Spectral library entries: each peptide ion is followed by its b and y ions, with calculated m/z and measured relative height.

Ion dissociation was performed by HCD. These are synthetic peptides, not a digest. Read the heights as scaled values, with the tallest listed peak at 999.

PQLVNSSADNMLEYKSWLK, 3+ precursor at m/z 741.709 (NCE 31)
147.1128	270	y1
226.1186	999	b2
260.1969	160	y2
339.2027	529	b3
412.7369	30	y6++
438.2711	260	b4
446.2762	110	y3
477.2582	30	y7++
533.3082	300	y4
533.8002	80	y8++
552.3140	100	b5
599.3204	40	y9++
639.3461	60	b6
656.3419	70	y10++
661.4032	160	y5
713.8554	40	y11++
726.3781	40	b7
749.3740	40	y12++
792.8900	50	y13++
797.4152	40	b8
824.4665	320	y6
836.4060	110	y14++
889.4249	10	b16++
893.4274	210	y15++
912.4421	170	b9
942.9617	130	y16++
953.5091	390	y7
982.4645	10	b17++
999.5037	170	y17++
1026.4851	190	b10
1063.5330	30	y18++
1066.5931	280	y8
1157.5255	70	b11
1197.6337	70	y9
1311.6765	70	y10
1426.7035	50	y11
1497.7406	10	y12

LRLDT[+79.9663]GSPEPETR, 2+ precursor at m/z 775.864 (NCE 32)
175.1190	340	y1
270.1924	200	b2
276.1666	869	y2
498.3035	629	b4
502.2620	999	y4
728.3574	639	y6
815.3893	120	y7
872.4108	929	y8
1049.4663	260	b9
1053.4248	90	y9
1275.5616	100	b11

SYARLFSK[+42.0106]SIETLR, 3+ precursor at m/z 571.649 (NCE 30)
175.1190	60	y1
251.1026	90	b2
288.2030	20	y2
316.1923	30	y5++
322.1397	20	b3
389.2507	160	y3
444.7611	40	y7++
478.2408	40	b4
488.2771	20	y8++
498.2691	40	b8++
518.2933	569	y4
541.7851	40	b9++
591.3250	50	b5
631.3774	310	y5
696.4039	90	y11++
718.4094	569	y6
731.9225	999	y12++
738.3933	190	b6
813.4541	80	y13++
825.4254	120	b7
888.5149	50	y7
975.5469	70	y8
995.5309	110	b8
1082.5629	110	b9

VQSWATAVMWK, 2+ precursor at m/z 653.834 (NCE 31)
147.1128	160	y1
228.1343	639	b2
315.1663	180	b3
333.1921	210	y2
464.2326	290	y3
563.3010	150	y4
572.2827	20	b5
634.3381	120	y5
735.3858	250	y6
806.4229	420	y7
992.5023	230	y8
1079.5343	999	y9

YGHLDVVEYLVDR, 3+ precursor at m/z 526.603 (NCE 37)
175.1190	679	y1
251.6528	20	y4++
290.1459	260	y2
293.6346	50	b5++
358.1510	280	b3
389.2143	999	y3
457.2243	20	b8++
471.2350	120	b4
502.2984	779	y4
586.2620	529	b5
665.3617	789	y5
685.3304	659	b6
784.3988	190	b7
794.4043	509	y6
893.4727	30	y7
913.4414	180	b8
1076.5048	30	b9

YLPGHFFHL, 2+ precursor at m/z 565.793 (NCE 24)
269.1608	10	y2
277.1547	140	b2
350.6819	20	y5++
427.7190	999	y7++
484.2610	30	y8++
500.2454	30	b8++
563.2977	10	y4
700.3566	20	y5
757.3780	30	y6
854.4308	450	y7